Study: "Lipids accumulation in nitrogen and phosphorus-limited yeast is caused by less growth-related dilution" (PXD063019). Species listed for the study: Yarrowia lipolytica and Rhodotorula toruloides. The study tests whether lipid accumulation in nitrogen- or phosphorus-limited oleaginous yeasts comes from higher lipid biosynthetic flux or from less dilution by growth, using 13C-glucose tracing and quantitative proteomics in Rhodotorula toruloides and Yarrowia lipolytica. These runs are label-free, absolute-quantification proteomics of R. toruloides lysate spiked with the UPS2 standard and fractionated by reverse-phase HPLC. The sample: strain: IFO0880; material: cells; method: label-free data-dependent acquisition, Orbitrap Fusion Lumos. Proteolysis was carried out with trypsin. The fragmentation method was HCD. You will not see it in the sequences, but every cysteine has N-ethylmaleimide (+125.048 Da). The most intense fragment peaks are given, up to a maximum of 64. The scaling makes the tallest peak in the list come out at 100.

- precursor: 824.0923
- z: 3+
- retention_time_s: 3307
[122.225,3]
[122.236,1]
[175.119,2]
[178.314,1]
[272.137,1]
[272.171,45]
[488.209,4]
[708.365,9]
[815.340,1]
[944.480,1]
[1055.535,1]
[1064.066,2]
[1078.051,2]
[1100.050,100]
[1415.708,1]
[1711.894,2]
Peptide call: SREDLGRPIYLDAQATTPVDPR
Certainty: 60%
Observed mass: 2469.255 Da
Ion assignments: 175.119: y1, 272.171: y2, 488.209: b4, 708.365: b12^2, 944.480: b17^2, 1055.535: y10, 1100.050: b20^2